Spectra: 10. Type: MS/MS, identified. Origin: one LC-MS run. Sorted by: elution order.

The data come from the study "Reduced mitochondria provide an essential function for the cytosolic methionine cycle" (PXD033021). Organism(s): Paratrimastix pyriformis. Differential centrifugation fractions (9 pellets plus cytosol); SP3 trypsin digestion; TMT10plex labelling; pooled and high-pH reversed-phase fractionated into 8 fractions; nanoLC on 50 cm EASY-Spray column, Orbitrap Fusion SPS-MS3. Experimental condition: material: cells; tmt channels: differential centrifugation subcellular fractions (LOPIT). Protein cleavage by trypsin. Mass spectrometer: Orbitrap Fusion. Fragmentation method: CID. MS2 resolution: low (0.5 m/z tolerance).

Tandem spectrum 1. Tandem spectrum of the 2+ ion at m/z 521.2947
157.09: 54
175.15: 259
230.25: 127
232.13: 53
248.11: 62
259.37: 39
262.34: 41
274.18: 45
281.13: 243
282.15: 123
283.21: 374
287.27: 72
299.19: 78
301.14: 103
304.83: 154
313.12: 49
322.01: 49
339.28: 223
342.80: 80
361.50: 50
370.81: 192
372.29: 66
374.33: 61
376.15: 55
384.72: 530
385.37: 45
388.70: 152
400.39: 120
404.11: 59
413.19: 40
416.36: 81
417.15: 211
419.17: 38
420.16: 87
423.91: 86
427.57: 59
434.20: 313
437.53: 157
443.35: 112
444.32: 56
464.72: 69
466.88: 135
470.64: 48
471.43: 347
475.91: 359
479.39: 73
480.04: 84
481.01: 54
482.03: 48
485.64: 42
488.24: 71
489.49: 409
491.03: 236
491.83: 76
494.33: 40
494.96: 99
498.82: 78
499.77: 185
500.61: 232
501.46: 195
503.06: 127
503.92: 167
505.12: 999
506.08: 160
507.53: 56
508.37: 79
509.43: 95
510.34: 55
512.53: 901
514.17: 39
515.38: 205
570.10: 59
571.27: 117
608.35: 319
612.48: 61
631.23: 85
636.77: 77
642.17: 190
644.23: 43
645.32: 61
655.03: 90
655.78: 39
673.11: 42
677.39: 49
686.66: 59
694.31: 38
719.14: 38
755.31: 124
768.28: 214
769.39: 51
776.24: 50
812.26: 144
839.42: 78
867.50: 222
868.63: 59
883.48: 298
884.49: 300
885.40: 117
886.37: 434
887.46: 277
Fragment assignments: y1 +R = 175.15; y2 +V = 274.18; y3 +C[Carbamidomethyl] = 434.20; y4 +H = 571.27; y5 +A = 642.17; y6 +L = 755.31; b1 +[TMT6plex]-G = 287.27; b2 +L = 400.39; b3 +A = 471.43; b4 +H = 608.35; b5 +C[Carbamidomethyl] = 768.28; b5 2+ = 384.72; b6 +V = 867.50; y1-H2O = 157.09; y3-NH3 = 417.15; a2 = 372.29; a3 = 443.35; parent-H2O 2+ = 512.53; b5 13C = 769.39; b6 13C = 868.63
Leading candidate: [TMT6plex]-GLAHC[Carbamidomethyl]VR, near certain
Mods: a TMT 6/10/11-plex tag on the N-terminus and carbamidomethylation on C5; Mass error: -0.4 ppm; Observed mass: 1040.575 Da

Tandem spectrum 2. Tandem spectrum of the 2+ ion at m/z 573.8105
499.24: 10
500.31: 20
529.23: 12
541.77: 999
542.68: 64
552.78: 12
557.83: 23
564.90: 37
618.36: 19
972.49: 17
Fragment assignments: b3 +[TMT6plex]-QM[Oxidation]I = 618.36; b7 = 972.49; parent-H2O 2+ = 564.90
Leading candidate: [TMT6plex]-QM[Oxidation]IPAGER, very likely
Mods: a TMT 6/10/11-plex tag on the N-terminus and oxidation on M2; Mass error: -0.1 ppm; Observed mass: 1145.606 Da

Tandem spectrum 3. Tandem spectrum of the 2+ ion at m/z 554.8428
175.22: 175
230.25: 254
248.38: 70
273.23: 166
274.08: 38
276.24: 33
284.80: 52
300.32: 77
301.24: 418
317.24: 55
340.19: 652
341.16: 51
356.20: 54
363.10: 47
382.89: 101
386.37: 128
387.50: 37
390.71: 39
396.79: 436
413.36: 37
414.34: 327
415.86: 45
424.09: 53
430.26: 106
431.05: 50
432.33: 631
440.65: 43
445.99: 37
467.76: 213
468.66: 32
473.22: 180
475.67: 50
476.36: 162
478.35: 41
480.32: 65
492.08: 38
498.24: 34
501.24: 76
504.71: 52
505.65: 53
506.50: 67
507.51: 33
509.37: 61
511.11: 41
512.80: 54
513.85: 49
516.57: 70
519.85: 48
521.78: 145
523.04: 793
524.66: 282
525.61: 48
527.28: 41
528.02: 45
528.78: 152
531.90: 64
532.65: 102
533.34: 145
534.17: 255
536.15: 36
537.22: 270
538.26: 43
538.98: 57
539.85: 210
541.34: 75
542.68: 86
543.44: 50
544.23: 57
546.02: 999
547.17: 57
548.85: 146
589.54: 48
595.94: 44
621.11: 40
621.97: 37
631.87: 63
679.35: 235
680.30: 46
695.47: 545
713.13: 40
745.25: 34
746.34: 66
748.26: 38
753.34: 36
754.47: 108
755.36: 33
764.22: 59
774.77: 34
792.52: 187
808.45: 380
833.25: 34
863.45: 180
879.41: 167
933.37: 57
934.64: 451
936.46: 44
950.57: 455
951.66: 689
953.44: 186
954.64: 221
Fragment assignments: y1 +R = 175.22; y3 +AA = 317.24; y4 +L = 430.26; y6 +HQ = 695.47; y7 +L = 808.45; b1 +[TMT6plex]-A = 301.24; b2 +L = 414.34; b4 +HQ = 679.35; b4 2+ = 340.19; b5 +L = 792.52; b5 2+ = 396.79; b6 +A = 863.45; b6 2+ = 432.33; b7 +A = 934.64; y5-NH3 = 541.34; b3-H2O = 533.34; a1 = 273.23; a2 = 386.37; parent-H2O 2+ = 546.02; b4 13C = 680.30
Leading candidate: [TMT6plex]-ALHQLAAR, very likely
Mods: a TMT 6/10/11-plex tag on the N-terminus; Mass error: -0.5 ppm; Observed mass: 1107.671 Da

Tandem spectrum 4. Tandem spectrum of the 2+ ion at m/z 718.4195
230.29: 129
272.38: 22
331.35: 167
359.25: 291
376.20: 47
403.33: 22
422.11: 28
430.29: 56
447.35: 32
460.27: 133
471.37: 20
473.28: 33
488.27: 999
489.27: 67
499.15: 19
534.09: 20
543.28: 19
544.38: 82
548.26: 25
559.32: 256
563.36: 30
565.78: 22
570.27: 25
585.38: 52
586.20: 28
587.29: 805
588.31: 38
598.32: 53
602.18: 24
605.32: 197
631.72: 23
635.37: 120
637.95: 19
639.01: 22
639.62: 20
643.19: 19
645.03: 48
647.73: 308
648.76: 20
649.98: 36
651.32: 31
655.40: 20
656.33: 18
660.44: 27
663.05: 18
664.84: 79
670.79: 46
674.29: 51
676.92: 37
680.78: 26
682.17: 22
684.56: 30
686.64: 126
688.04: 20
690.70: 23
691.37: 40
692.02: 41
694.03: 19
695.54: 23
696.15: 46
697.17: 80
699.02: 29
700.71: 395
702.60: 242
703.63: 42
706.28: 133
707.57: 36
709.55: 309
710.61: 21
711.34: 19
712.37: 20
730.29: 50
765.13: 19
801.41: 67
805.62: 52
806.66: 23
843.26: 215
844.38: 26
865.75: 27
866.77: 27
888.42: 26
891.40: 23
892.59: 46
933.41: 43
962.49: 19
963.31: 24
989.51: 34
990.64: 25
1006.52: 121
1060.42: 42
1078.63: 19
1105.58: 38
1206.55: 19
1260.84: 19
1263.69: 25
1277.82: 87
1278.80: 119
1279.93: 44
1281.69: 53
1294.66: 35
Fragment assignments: y1 +K[TMT6plex] = 376.20; y2 +A = 447.35; y3 +T = 548.26; y4 +S = 635.37; y5 +A = 706.28; y7 +NW = 1006.52; y8 +V = 1105.58; b1 +[TMT6plex]-T = 331.35; b3 +VN = 544.38; b4 +W = 730.29; b5 +A = 801.41; b6 +S = 888.42; y1-NH3 = 359.25; b4-H2O = 712.37; parent-H2O 2+ = 709.55
Leading candidate: [TMT6plex]-TVNWASTAK[TMT6plex], near certain
Mods: a TMT 6/10/11-plex tag on the N-terminus and a TMT 6/10/11-plex tag on K9; Mass error: +0.5 ppm; Observed mass: 1434.824 Da

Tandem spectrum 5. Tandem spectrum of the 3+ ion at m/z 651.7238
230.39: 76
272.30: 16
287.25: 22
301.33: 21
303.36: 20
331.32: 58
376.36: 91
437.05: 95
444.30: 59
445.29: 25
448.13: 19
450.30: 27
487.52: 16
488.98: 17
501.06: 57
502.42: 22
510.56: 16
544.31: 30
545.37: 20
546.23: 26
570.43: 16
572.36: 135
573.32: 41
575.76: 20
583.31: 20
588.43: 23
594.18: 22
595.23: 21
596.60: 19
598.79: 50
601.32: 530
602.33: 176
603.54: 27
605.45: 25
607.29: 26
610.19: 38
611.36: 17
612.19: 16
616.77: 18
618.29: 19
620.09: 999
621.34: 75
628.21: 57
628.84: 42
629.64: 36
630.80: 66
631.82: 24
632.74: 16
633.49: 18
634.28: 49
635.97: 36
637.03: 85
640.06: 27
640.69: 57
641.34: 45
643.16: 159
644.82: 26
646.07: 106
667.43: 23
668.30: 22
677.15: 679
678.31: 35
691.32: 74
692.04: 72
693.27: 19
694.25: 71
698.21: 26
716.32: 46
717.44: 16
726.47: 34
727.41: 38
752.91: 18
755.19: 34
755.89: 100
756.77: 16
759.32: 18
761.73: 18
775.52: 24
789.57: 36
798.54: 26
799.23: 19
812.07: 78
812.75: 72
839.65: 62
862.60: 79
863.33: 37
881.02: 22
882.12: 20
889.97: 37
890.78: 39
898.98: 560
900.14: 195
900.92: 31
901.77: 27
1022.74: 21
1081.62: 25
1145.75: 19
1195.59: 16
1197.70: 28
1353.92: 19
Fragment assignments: y1 +K[TMT6plex] = 376.36; y3 +PQ = 601.32; y5 2+ +RD = 437.05; y9 2+ = 643.16; y12 2+ +GAP = 755.89; y13 2+ +L = 812.07; b1 +[TMT6plex]-T = 331.32; b2 +L = 444.30; b4 +GA = 572.36; b6 +PG = 726.47; b7 +I = 839.65; b9 +IE = 1081.62; b11 2+ +RD = 677.15; b13 2+ +PQ = 789.57; parent-H2O 3+ = 646.07; b4 13C = 573.32; y3 13C = 602.33
Leading candidate: [TMT6plex]-TLGAPGIIERDPQK[TMT6plex], near certain
Mods: a TMT 6/10/11-plex tag on the N-terminus and a TMT 6/10/11-plex tag on K14; Mass error: +1.8 ppm; Observed mass: 1952.150 Da

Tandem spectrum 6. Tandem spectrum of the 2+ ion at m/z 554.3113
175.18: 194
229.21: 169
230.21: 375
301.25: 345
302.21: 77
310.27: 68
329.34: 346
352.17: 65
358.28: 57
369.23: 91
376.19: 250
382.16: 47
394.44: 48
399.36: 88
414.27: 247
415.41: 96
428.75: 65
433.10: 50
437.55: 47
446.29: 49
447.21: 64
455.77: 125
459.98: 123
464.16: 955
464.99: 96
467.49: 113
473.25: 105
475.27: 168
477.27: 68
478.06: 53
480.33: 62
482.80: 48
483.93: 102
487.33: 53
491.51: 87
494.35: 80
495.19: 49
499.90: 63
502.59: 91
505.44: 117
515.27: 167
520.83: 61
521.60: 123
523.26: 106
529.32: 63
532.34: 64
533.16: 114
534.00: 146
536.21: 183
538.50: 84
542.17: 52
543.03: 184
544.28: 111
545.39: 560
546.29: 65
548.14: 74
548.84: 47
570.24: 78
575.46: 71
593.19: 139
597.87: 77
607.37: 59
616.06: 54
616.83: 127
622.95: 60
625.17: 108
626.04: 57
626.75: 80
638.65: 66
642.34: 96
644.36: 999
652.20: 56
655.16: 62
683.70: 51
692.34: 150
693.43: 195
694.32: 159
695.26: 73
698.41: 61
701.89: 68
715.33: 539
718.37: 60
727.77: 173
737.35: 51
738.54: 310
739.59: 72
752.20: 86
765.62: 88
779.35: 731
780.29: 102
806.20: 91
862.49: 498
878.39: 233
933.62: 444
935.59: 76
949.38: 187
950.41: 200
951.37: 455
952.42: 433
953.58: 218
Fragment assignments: y1 +R = 175.18; y4 +AFA = 464.16; y5 +E = 593.19; y6 +W = 779.35; b1 +[TMT6plex]-V = 329.34; b2 +W = 515.27; b3 +E = 644.36; b4 +A = 715.33; b5 +F = 862.49; b6 +A = 933.62; y2-NH3 = 229.21; y3-NH3 = 376.19; y4-NH3 = 447.21; a1 = 301.25; a2 = 487.33; parent-H2O 2+ = 545.39; y4 13C = 464.99; y6 13C = 780.29
Leading candidate: [TMT6plex]-VWEAFAR, near certain
Mods: a TMT 6/10/11-plex tag on the N-terminus; Mass error: +0.4 ppm; Observed mass: 1106.608 Da

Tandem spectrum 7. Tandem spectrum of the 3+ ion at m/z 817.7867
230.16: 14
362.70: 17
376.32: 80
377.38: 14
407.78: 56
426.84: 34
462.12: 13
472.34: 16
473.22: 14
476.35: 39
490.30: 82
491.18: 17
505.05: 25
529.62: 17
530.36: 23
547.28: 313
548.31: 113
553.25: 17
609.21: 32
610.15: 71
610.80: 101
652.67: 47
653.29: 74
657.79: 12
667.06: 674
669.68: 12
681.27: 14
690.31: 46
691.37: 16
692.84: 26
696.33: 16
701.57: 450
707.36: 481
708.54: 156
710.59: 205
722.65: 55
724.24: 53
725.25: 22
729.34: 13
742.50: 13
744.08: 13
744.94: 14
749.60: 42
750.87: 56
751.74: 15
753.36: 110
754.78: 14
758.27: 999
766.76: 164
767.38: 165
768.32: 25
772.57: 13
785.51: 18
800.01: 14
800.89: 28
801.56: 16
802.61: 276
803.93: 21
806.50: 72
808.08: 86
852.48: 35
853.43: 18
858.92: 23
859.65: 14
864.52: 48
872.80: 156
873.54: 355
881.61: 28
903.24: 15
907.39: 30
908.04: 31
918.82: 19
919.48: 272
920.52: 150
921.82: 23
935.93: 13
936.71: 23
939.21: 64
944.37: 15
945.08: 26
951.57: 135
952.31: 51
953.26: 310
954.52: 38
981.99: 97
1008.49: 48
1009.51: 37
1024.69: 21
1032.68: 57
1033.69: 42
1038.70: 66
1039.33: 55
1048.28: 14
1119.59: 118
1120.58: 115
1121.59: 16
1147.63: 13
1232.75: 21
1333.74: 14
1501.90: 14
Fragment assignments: y1 +K[TMT6plex] = 376.32; y2 +N = 490.30; y3 +G = 547.28; y4 +C[Carbamidomethyl] = 707.36; y6 +VI = 919.48; y7 +I = 1032.68; y8 +S = 1119.59; y9 +I = 1232.75; y11 2+ +PN = 722.65; y12 2+ +G = 750.87; y13 2+ +V = 800.89; b3 +[TMT6plex]-ELH = 609.21; b4 +D = 724.24; b5 +Q = 852.48; b5 2+ = 426.84; b6 +V = 951.57; b6 2+ = 476.35; b7 +G = 1008.49; b9 2+ +PN = 610.80; b10 2+ +I = 667.06; b11 2+ +S = 710.59; b12 2+ +I = 767.38; b14 2+ +VI = 872.80; b15 2+ +C[Carbamidomethyl] = 953.26; y3-NH3 = 530.36; y4-NH3 = 690.31; b11-H2O 2+ = 701.57; b12-H2O 2+ or b12-NH3 2+ = 758.27; y1 13C = 377.38; y2 13C = 491.18; y3 13C = 548.31; y4-NH3 13C = 691.37; y4 13C = 708.54; b4 13C = 725.25; b5 13C = 853.43; y6 13C = 920.52; b7 13C = 1009.51; y7 13C = 1033.69
Leading candidate: [TMT6plex]-ELHDQVGPNISIVIC[Carbamidomethyl]GNK[TMT6plex], near certain
Mods: a TMT 6/10/11-plex tag on the N-terminus, carbamidomethylation on C15 and a TMT 6/10/11-plex tag on K18; Mass error: +1.0 ppm; Observed mass: 2450.338 Da

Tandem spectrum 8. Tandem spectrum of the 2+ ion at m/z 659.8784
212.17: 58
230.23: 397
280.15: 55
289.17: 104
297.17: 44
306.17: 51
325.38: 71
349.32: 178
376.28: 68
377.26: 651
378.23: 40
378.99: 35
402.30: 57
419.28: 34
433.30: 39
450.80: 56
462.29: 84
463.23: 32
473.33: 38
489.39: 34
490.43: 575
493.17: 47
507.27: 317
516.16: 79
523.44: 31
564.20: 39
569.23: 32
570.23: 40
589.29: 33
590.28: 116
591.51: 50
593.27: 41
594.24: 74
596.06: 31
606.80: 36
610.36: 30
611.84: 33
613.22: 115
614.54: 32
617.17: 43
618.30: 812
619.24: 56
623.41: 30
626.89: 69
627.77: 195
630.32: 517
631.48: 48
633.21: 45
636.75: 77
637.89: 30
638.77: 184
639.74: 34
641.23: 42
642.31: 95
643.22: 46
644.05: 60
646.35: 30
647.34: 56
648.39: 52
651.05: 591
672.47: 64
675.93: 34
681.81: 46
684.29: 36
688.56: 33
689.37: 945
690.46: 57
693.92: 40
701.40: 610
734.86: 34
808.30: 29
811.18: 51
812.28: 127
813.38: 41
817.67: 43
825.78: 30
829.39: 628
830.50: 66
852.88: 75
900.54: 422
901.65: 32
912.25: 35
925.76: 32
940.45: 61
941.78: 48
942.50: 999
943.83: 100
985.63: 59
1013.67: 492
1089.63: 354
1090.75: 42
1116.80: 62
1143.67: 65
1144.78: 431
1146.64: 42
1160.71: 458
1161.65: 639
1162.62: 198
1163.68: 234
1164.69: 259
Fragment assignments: y2 +MR = 306.17; y3 +I = 419.28; y5 +PN = 630.32; y6 +A = 701.40; y7 +Q = 829.39; y8 +L = 942.50; b1 +[TMT6plex]-F = 377.26; b2 +L = 490.43; b3 +Q = 618.30; b4 +A = 689.37; b6 +PN = 900.54; b7 +I = 1013.67; b8 +M = 1144.78; y2-NH3 = 289.17; y5-NH3 = 613.22; y7-NH3 = 812.28; b4-NH3 = 672.47; a1 = 349.32; a2 = 462.29; a3 = 590.28; parent-H2O 2+ = 651.05; b1 13C = 378.23; b3 13C = 619.24; y5 13C = 631.48; b4 13C = 690.46; y7-NH3 13C = 813.38; y7 13C = 830.50; b6 13C = 901.65
Leading candidate: [TMT6plex]-FLQAPNIMR, near certain
Mods: a TMT 6/10/11-plex tag on the N-terminus; Mass error: -0.6 ppm; Observed mass: 1317.742 Da

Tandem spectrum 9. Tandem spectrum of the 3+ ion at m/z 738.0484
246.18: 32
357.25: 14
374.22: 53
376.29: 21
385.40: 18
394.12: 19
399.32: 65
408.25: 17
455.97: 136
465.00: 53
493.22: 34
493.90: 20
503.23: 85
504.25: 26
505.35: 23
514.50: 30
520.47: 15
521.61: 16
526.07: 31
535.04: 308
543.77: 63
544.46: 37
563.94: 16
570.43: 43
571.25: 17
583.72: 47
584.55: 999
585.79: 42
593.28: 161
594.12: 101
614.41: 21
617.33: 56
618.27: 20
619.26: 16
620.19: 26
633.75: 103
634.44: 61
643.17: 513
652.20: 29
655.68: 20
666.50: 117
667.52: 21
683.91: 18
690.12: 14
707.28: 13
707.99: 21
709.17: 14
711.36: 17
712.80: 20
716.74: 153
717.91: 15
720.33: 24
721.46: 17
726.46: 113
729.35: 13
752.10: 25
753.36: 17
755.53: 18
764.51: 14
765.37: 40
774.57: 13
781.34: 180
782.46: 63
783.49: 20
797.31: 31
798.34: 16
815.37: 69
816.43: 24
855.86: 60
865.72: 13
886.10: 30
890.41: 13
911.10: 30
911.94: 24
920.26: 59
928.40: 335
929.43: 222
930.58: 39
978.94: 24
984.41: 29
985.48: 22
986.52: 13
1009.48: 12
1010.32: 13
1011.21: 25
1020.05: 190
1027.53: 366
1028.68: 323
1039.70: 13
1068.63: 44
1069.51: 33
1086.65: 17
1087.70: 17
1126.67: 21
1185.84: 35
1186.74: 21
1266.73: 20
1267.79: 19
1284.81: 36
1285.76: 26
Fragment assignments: y2 +AR = 246.18; y3 +Q = 374.22; y5 +YE = 666.50; y6 +D = 781.34; y7 +F = 928.40; y8 +V = 1027.53; y9 +V = 1126.67; y10 2+ +T = 614.41; b3 +[TMT6plex]-IC[Carbamidomethyl]N = 617.33; b5 +PT = 815.37; b8 2+ +LGT = 543.77; b9 2+ +V = 593.28; b11 2+ +VF = 716.74; b8-H2O 2+ = 535.04; b9-H2O 2+ = 584.55; y4 or b2 = 503.23; y11-H2O 2+ or b10-H2O 2+ = 633.75; b10 2+ or y11 2+ = 643.17; b3 13C = 618.27; y5 13C = 667.52; y6 13C = 782.46; b5 13C = 816.43; y7 13C = 929.43
Leading candidate: [TMT6plex]-IC[Carbamidomethyl]NPTLGTVVFDYEQAR, near certain
Mods: a TMT 6/10/11-plex tag on the N-terminus and carbamidomethylation on C2; Mass error: +1.7 ppm; Observed mass: 2211.123 Da

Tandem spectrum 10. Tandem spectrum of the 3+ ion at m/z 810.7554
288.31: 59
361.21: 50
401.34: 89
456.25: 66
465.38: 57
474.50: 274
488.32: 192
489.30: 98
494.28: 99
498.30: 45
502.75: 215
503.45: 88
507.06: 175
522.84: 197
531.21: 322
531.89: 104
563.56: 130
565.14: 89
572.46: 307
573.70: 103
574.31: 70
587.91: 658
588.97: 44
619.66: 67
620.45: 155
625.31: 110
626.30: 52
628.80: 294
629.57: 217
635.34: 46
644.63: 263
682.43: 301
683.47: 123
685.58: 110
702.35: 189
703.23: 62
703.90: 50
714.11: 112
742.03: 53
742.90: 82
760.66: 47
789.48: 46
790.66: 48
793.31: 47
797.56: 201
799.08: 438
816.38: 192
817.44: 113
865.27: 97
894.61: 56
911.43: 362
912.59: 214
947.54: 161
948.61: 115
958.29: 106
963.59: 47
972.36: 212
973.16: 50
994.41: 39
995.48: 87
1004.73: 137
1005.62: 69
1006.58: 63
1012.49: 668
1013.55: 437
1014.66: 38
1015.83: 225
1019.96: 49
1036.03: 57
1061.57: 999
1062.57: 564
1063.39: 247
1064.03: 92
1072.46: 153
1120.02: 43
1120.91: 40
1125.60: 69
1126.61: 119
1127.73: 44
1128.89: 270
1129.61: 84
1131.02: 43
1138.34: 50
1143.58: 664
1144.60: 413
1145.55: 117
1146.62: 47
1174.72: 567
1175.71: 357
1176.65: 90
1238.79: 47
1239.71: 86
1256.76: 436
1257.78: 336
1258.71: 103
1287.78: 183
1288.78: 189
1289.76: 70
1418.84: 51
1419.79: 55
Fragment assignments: y2 +LR = 288.31; y3 +I = 401.34; y4 +S = 488.32; y5 +H = 625.31; y6 +G = 682.43; y7 +D = 797.56; y8 +N = 911.43; y9 +T = 1012.49; y9 2+ = 507.06; y10 +M = 1143.58; y10 2+ = 572.46; y11 +L = 1256.76; y11 2+ = 628.80; y12 2+ +I = 685.58; y13 2+ +G = 714.11; y16 2+ +NMG = 865.27; b1 +[TMT6plex]-M = 361.21; b4 +LID = 702.35; b5 +N = 816.38; b6 +M = 947.54; b7 +G = 1004.73; b8 +G = 1061.57; b9 +I = 1174.72; b10 +L = 1287.78; b10 2+ = 644.63; b11 +M = 1418.84; b12 2+ +T = 760.66; b16 2+ = 972.36; b17 2+ +S = 1015.83; b18 2+ +I = 1072.46; b19 2+ +L = 1128.89; y9-NH3 = 995.48; y10-H2O = 1125.60; b10-H2O 2+ = 635.34; b2 or b6 2+ = 474.50; y5 13C = 626.30; y6 13C = 683.47; b4 13C = 703.23; y8 13C = 912.59; b6 13C = 948.61; b7 13C = 1005.62; y9 13C = 1013.55; b8 13C = 1062.57; y10 13C = 1144.60; b9 13C = 1175.71; y11 13C = 1257.78; b11 13C = 1419.79
Leading candidate: [TMT6plex]-MLIDNMGGILMTNDGHSILR, near certain
Mods: a TMT 6/10/11-plex tag on the N-terminus; Mass error: +0.5 ppm; Observed mass: 2429.244 Da